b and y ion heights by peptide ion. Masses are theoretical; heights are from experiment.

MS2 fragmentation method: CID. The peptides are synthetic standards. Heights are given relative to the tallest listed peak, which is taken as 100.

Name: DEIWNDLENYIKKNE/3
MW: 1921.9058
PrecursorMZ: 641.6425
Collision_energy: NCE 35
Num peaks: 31
245.08 18 b2+
259.65 1 y4++
262.10 1 y2+
316.19 1 y5++
358.16 9 b3+
390.20 1 y3+
397.72 1 y6++
454.75 1 y7++
518.29 1 y4+
519.27 2 y8++
544.24 4 b4+
575.81 3 y9++
631.38 1 y5+
633.32 4 y10++
658.28 1 b5+
690.34 23 y11++
773.31 1 b6+
794.44 1 y6+
831.41 2 b13++
839.93 100 y13++
886.39 1 b7+
888.43 1 b14++
904.45 1 y14++
908.48 1 y7+
1015.44 1 b8+
1037.53 1 y8+
1129.48 1 b9+
1150.61 1 y9+
1265.64 1 y10+
1292.54 1 b10+
1533.72 1 b12+

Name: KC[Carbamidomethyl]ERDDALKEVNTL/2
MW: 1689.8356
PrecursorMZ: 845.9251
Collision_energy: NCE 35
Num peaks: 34
289.13 3 b2+
347.19 3 y3+
418.18 3 b3+
438.19 1 b7++
444.26 4 y8++
446.26 2 y4+
494.73 4 b8++
558.78 10 b9++
559.29 6 y10++
574.28 6 b4+
575.30 5 y5+
623.30 19 b10++
637.34 2 y11++
672.83 61 b11++
689.30 36 b5+
701.86 3 y12++
703.40 29 y6+
729.85 82 b12++
780.38 100 b13++
781.88 30 y13++
804.33 75 b6+
816.48 8 y7+
875.37 15 b7+
887.52 35 y8+
988.45 61 b8+
1002.55 22 y9+
1116.55 70 b9+
1117.57 35 y10+
1245.59 34 b10+
1273.67 7 y11+
1344.66 22 b11+
1402.72 3 y12+
1458.70 1 b12+
1562.75 1 y13+

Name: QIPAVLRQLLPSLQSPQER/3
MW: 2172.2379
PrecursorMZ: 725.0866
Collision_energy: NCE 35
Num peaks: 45
242.15 4 b2+
265.14 1 y4++
304.16 1 y2+
308.66 1 y5++
339.20 1 b3+
372.69 2 y6++
410.24 1 b4+
429.23 1 y7++
432.22 2 y3+
453.78 3 b8++
509.31 1 b5+
510.32 14 b9++
521.27 42 y9++
529.27 5 y4+
566.86 26 b10++
577.81 6 y10++
615.39 3 b11++
616.30 15 y5+
622.39 3 b6+
634.35 8 y11++
658.91 8 b12++
698.38 6 y12++
715.45 36 b13++
744.36 15 y6+
776.43 3 y13++
778.49 3 b7+
779.48 15 b14++
822.99 3 b15++
832.98 3 y14++
857.45 5 y7+
871.52 2 b16++
882.51 2 y15++
906.55 2 b8+
918.03 1 y16++
935.55 3 b17++
944.48 2 y8+
966.55 100 y17++
1000.07 4 b18++
1019.64 3 b9+
1041.53 30 y9+
1132.72 12 b10+
1154.62 2 y10+
1229.77 1 b11+
1267.70 1 y11+
1429.89 1 b13+

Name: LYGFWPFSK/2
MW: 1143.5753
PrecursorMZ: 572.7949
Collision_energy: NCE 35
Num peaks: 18
234.14 1 y2+
277.15 18 b2+
332.68 1 y5++
334.18 6 b3+
381.21 1 y3+
406.21 1 y6++
434.72 1 y7++
478.27 19 y4+
481.24 7 b4+
516.25 7 y8++
664.35 26 y5+
667.32 10 b5+
764.38 1 b6+
811.41 8 y6+
868.44 100 y7+
911.45 2 b7+
998.48 1 b8+
1031.50 6 y8+

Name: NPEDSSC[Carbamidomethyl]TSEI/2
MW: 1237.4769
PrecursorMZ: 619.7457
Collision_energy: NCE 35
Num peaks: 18
212.10 1 b2+
261.14 8 y2+
341.15 5 b3+
348.18 13 y3+
449.22 13 y4+
456.17 7 b4+
543.20 26 b5+
609.25 12 y5+
630.24 5 b6+
696.29 23 y6+
783.32 5 y7+
790.27 21 b7+
891.31 50 b8+
898.35 10 y8+
978.35 39 b9+
1027.39 1 y9+
1107.39 100 b10+
1124.44 1 y10+

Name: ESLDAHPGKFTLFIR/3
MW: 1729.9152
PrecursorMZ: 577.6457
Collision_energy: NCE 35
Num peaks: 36
175.12 2 y1+
217.08 1 b2+
218.14 1 y3++
274.68 2 y4++
288.20 5 y2+
325.21 2 y5++
330.17 1 b3+
398.74 15 y6++
404.19 1 b8++
435.27 32 y3+
445.19 1 b4+
468.23 12 b9++
491.30 6 y8++
516.23 1 b5+
539.82 100 y9++
541.77 6 b10++
548.36 35 y4+
592.29 2 b11++
608.35 46 y10++
643.87 63 y11++
648.83 2 b12++
649.40 30 y5+
653.29 5 b6+
701.39 45 y12++
722.37 1 b13++
750.34 1 b7+
757.93 32 y13++
778.91 2 b14++
796.47 19 y6+
801.44 2 y14++
807.36 1 b8+
924.57 1 y7+
935.46 1 b9+
981.59 1 y8+
1078.64 1 y9+
1082.53 1 b10+

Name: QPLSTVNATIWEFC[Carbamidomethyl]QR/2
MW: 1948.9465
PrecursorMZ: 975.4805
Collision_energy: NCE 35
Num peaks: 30
303.18 2 y2+
339.20 1 b3+
426.23 3 b4+
463.21 17 y3+
527.28 1 b5+
570.27 1 y8++
605.79 1 y9++
610.28 37 y4+
626.35 4 b6+
712.34 6 y11++
739.32 36 y5+
740.39 20 b7+
811.43 8 b8+
911.45 26 y15++
912.48 18 b9+
925.40 100 y6+
1025.56 7 b10+
1038.48 25 y7+
1139.53 30 y8+
1210.57 16 y9+
1211.64 14 b11+
1324.61 38 y10+
1340.68 3 b12+
1423.68 9 y11+
1487.75 3 b13+
1524.73 3 y12+
1611.76 5 y13+
1647.78 1 b14+
1724.84 1 y14+
1775.84 4 b15+

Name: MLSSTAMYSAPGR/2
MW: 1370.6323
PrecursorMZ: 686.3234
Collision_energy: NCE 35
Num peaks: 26
232.14 2 y2+
245.13 10 b2+
329.19 100 y3+
332.16 7 b3+
391.19 1 y7++
400.23 89 y4+
419.20 2 b4+
477.23 1 y9++
487.26 86 y5+
520.24 10 b5+
564.26 11 y11++
591.28 23 b6+
620.80 5 y12++
650.33 90 y6+
722.32 16 b7+
781.37 86 y7+
852.40 59 y8+
885.38 21 b8+
953.45 19 y9+
972.42 33 b9+
1040.48 18 y10+
1043.45 37 b10+
1127.52 59 y11+
1140.51 1 b11+
1197.53 2 b12+
1240.60 2 y12+

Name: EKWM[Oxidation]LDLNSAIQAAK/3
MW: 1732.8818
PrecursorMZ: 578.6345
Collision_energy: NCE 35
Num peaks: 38
209.13 1 y4++
218.15 1 y2+
222.62 1 b3++
258.14 1 b2+
265.67 1 y5++
289.19 2 y3+
296.13 1 b4++
301.19 1 y6++
344.70 1 y7++
352.68 1 b5++
401.72 6 y8++
410.19 1 b6++
417.25 7 y4+
444.22 1 b3+
458.27 6 y9++
466.73 6 b7++
523.75 7 b8++
530.33 17 y5+
567.27 100 b9++
591.26 1 b4+
601.37 9 y6+
602.79 4 b10++
645.84 1 y12++
659.33 2 b11++
688.40 10 y7+
704.34 2 b5+
723.36 3 b12++
738.88 4 y13++
758.88 1 b13++
794.40 4 b14++
802.44 9 y8+
819.37 3 b6+
915.53 2 y9+
932.45 1 b7+
1030.55 1 y10+
1046.50 1 b8+
1133.53 1 b9+
1204.57 1 b10+

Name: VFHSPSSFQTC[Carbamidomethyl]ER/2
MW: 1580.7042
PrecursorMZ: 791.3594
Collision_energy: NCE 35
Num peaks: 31
247.14 1 b2+
304.16 1 y2+
328.16 1 b6++
384.20 18 b3+
445.21 2 b8++
464.19 2 y3+
464.20 2 y7++
471.24 21 b4+
507.72 1 y8++
509.24 1 b9++
556.25 2 y9++
565.24 4 y4+
568.29 1 b5+
599.76 6 y10++
639.78 1 b11++
655.32 2 b6+
668.29 53 y11++
693.30 4 y5+
704.30 1 b12++
741.83 9 y12++
840.37 3 y6+
889.42 1 b8+
927.40 4 y7+
1014.43 4 y8+
1017.48 2 b9+
1111.48 100 y9+
1118.53 1 b10+
1198.52 45 y10+
1278.56 1 b11+
1335.57 3 y11+
1407.60 2 b12+

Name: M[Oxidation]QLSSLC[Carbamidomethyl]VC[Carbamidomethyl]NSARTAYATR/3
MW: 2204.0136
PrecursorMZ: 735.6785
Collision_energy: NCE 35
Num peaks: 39
276.10 7 b2+
276.17 7 y2+
291.16 1 y5++
347.20 1 y3+
389.19 12 b3+
419.73 1 y7++
455.25 2 y8++
476.22 4 b4+
510.27 4 y4+
555.79 4 y10++
563.25 3 b5+
581.30 3 y5+
635.80 7 y11++
676.33 8 b6+
682.35 15 y6+
685.34 12 y12++
762.34 3 b13++
765.35 26 y13++
812.87 2 b14++
821.89 22 y14++
836.36 4 b7+
838.45 3 y7+
848.38 4 b15++
865.41 21 y15++
908.93 100 y16++
909.49 100 y8+
929.92 4 b16++
935.43 5 b8+
965.43 82 b17++
965.47 82 y17++
996.52 4 y9+
1015.96 5 b18++
1029.50 8 y18++
1095.46 2 b9+
1110.57 1 y10+
1209.51 2 b10+
1270.60 1 y11+
1296.54 1 b11+
1367.58 1 b12+